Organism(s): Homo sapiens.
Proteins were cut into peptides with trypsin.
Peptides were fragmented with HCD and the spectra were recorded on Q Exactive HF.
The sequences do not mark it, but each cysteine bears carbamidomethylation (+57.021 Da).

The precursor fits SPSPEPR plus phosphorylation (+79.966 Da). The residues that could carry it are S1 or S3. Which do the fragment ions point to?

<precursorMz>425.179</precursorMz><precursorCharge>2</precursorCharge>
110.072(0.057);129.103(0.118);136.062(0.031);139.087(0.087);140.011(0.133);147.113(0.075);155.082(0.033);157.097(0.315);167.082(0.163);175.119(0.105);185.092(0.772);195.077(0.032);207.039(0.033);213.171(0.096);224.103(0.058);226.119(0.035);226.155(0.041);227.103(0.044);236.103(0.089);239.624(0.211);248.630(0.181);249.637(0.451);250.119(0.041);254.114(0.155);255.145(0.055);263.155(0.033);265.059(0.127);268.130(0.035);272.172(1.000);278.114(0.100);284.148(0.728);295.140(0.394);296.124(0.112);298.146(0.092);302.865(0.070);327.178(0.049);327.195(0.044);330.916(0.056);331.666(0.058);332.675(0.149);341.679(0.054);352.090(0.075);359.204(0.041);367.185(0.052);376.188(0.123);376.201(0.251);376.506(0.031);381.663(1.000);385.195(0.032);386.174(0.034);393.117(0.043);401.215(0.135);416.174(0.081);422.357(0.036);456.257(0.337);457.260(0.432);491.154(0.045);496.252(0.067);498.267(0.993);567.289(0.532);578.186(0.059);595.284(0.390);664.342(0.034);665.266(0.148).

The location is S3: SPS(ph)PEPR. For b(2) at 185.092, y(6)^2 at 381.663 and y(5) at 665.266, S3 gives a match and placement on S1 gives none.

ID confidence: confident, 99%
Ions assigned: 157.097 -> a(2), 167.082 -> b(2)-H2O, 175.119 -> y(1), 185.092 -> b(2), 227.103 -> int PE, 249.637 -> y(4)^2, 254.114 -> b(3)-H3PO4, 255.145 -> y(2)-NH3, 265.059 -> int PS(ph), 272.172 -> y(2), 284.148 -> y(5)-H3PO4^2, 332.675 -> y(6)-H3PO4^2, 352.090 -> b(3), 376.188 -> precursor-H3PO4^2, 381.663 -> y(6)^2, 401.215 -> y(3), 416.174 -> precursor-H2O^2, 491.154 -> int PS(ph)PE, 498.267 -> y(4), 567.289 -> y(5)-H3PO4, 578.186 -> b(5), 664.342 -> y(6)-H3PO4, 665.266 -> y(5)